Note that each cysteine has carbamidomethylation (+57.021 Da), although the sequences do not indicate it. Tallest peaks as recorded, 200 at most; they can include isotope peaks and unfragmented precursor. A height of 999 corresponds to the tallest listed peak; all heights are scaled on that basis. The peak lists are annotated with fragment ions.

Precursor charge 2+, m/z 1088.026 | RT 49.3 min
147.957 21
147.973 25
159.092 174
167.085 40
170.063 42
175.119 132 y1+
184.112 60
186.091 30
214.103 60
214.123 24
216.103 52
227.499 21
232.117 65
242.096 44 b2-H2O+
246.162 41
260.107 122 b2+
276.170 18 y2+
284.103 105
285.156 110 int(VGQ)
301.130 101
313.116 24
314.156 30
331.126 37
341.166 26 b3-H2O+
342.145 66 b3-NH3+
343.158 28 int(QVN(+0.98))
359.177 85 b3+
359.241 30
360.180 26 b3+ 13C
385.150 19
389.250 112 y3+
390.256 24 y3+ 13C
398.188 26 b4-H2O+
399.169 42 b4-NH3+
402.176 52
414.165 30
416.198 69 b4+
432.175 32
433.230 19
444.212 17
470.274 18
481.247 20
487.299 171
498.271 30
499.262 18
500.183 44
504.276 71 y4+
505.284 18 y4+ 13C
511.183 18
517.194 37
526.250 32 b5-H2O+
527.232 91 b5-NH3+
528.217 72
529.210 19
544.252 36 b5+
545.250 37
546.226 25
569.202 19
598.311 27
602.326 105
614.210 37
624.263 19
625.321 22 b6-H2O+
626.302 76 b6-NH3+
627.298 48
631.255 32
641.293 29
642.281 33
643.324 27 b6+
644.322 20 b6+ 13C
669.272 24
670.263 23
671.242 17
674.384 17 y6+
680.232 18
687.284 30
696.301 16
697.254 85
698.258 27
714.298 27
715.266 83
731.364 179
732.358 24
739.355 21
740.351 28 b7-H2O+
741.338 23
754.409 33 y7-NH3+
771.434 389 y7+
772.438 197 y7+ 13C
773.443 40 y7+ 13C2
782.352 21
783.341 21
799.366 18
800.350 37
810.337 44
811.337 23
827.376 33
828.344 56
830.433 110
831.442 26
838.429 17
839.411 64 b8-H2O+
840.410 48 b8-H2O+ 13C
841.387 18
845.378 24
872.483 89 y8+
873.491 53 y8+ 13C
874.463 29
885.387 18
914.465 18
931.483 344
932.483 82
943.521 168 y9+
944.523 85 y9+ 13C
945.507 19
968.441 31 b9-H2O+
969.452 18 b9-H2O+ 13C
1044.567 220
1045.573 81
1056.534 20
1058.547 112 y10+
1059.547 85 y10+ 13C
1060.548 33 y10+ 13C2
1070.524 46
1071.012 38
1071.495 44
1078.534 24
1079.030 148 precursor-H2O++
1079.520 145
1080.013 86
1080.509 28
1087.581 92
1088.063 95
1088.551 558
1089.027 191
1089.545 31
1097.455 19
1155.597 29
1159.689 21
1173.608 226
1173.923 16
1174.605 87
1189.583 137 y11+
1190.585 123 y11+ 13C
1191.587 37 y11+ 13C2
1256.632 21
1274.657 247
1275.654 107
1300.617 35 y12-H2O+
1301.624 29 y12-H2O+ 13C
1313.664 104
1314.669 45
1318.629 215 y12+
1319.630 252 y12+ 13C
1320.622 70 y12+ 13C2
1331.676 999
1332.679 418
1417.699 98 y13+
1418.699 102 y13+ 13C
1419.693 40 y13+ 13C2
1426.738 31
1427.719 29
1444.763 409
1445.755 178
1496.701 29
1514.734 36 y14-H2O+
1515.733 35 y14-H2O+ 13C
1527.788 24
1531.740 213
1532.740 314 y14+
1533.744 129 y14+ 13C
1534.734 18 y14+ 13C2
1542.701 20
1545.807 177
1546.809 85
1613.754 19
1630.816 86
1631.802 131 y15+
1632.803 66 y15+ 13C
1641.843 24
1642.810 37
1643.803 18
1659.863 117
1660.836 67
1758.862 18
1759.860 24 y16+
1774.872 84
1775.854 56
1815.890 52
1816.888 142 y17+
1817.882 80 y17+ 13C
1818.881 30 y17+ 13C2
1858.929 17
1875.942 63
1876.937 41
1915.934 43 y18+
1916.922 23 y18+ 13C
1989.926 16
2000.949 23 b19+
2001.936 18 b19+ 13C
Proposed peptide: QMVGQVN(+0.98)VEMDATPGIDLTR
ID confidence: 0.70
Competing matches: QMVGQVNVEMDATPGIDLTR isolated at M+1 (0.25)
Deamidation and a 13C precursor both add about 1 Da.
Source protein: IF rod domain-containing protein (KRT13, A0A3Q1LJB2) | Protein positions: 249-268 | Species: Bos taurus | Precursor neutral mass: 2174.037 Da

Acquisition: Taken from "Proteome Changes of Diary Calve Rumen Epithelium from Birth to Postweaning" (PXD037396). The sample comes from Bos taurus. Sample details: strain: Holstein; material: rumen epithelium. Proteins were digested with trypsin. Instrument: Q Exactive HF (fragmentation by HCD).